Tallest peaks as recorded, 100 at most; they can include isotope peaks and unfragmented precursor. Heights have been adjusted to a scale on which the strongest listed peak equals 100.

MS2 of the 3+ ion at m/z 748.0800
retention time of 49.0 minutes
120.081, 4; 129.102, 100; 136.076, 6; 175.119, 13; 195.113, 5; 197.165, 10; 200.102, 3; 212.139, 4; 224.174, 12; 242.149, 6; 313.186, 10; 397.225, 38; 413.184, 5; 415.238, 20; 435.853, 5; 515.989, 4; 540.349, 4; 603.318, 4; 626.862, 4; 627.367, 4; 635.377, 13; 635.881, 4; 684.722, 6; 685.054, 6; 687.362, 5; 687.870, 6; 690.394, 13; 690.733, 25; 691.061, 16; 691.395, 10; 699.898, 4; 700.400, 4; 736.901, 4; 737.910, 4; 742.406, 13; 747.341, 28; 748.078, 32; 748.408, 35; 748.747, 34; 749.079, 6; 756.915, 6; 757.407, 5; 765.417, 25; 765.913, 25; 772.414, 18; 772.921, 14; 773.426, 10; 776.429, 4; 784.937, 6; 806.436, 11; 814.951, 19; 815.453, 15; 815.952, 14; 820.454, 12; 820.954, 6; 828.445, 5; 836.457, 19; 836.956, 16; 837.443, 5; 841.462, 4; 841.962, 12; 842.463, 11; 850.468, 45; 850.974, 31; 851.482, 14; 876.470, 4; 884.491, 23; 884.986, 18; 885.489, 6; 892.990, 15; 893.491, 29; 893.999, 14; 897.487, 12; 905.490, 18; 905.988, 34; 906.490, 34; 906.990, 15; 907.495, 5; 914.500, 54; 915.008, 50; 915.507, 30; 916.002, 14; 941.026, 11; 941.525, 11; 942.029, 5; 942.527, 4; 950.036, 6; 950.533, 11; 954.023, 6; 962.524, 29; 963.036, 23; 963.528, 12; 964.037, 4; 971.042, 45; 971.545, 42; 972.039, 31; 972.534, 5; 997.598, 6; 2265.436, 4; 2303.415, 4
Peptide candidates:
1. (+42.01)-MKLQAVMETLLQRQQRAR (confident, 99%)
Mods: acetylation on the N-terminus
Protein match: AT-rich interactive domain-containing protein 3A (ARID3A, Q99856)
Taxon: Homo sapiens
Precursor neutral mass: 2241.218 Da
What each peak is: 175.119 y1; 200.102 int(QA); 242.149 int(LQ); 313.186 int(LQA); 397.225 b3-H2O; 415.238 b3; 626.862 y10-NH3(2+); 627.367 y10-NH3(2+) isotope; 635.377 y10(2+); 635.881 y10(2+) isotope; 690.394 y17(3+); 690.733 y17(3+) isotope; 691.061 y17(3+) 2nd isotope; 691.395 y17(3+) 3rd isotope; 699.898 y11(2+); 700.400 y11(2+) isotope; 742.406 prec-NH3(3+); 748.078 prec(3+); 748.408 prec(3+) isotope; 748.747 prec(3+) 2nd isotope; 749.079 prec(3+) 3rd isotope; 765.417 y12(2+); 765.913 y12(2+) isotope; 806.436 y13-NH3(2+); 814.951 y13(2+); 815.453 y13(2+) isotope; 815.952 y13(2+) 2nd isotope; 841.462 y14-H2O(2+); 841.962 y14-NH3(2+); 842.463 y14-NH3(2+) isotope; 850.468 y14(2+); 850.974 y14(2+) isotope; 851.482 y14(2+) 2nd isotope; 905.490 y15-H2O(2+); 905.988 y15-NH3(2+); 906.490 y15-NH3(2+) isotope; 906.990 y15-NH3(2+) 2nd isotope; 907.495 y15-NH3(2+) 3rd isotope; 914.500 y15(2+); 915.008 y15(2+) isotope; 915.507 y15(2+) 2nd isotope; 916.002 y15(2+) 3rd isotope; 962.524 y16-NH3(2+); 971.042 y16(2+); 971.545 y16(2+) isotope; 972.039 y16(2+) 2nd isotope; 972.534 y16(2+) 3rd isotope

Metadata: Species sampled: Homo sapiens. Cleavage enzyme: trypsin. The peptide ions were fragmented by HCD.